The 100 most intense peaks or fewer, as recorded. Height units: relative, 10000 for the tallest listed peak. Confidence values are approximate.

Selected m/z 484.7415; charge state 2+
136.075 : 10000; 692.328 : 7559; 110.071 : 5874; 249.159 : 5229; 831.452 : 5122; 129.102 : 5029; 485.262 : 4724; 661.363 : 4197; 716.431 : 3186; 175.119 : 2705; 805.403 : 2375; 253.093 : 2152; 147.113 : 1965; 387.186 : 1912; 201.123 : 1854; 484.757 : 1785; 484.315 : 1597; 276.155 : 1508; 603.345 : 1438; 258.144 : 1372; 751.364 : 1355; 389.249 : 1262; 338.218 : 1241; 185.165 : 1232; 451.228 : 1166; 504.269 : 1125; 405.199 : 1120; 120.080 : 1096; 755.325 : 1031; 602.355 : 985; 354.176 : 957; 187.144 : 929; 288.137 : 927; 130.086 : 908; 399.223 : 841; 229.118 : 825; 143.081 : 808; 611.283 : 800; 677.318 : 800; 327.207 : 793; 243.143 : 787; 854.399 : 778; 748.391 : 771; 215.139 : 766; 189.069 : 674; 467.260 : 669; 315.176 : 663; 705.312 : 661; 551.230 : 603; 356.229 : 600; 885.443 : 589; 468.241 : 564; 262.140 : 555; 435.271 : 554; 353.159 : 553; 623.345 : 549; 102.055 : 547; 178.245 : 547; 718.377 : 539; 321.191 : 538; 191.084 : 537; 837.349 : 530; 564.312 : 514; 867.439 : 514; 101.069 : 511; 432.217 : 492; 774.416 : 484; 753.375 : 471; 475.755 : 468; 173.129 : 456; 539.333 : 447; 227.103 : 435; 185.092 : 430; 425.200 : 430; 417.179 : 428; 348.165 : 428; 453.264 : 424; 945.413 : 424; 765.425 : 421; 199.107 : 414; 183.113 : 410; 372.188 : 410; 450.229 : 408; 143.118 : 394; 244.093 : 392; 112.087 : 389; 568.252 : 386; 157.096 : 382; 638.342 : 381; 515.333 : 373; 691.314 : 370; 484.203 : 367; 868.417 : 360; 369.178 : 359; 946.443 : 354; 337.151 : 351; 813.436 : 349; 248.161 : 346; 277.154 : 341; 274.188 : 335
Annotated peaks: 147.113 is y1 | 276.155 is y2 | 405.199 is y3 | 504.269 is y4 | 692.328 is y6 | 277.154 is b2 | 129.102 is y1-H2O | 130.086 is y1-NH3 | 258.144 is y2-H2O | 387.186 is y3-H2O | 249.159 is a2 | 288.137 is int GMV | 417.179 is int GMVE | 102.055 is imm E | 136.075 is imm Y
Hits:
1) YLGMVEEK	very high
Monoisotopic mass: 967.4685 Da; Mass error: -0.0 ppm; Explained intensity: 33%; Precursor neutral mass: 967.468 Da

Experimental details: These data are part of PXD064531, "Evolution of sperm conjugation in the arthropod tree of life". Spermatostyles microdissected from seminal vesicles, sperm removed, solubilised in Laemmli buffer, separated by SDS-PAGE into 4 slices, in-gel trypsin digestion; nanoLC C18 90 min gradient on Orbitrap Fusion Lumos, data-dependent top-20 CID MS/MS. Recorded for this sample: organism: Cuerna striata; material: spermatostyles (pooled from several males); extract: SDS-PAGE gel slice, in-gel tryptic digest; fraction: gel slice 2. Protein cleavage by trypsin. Measurements were performed with Orbitrap Fusion Lumos as the instrument.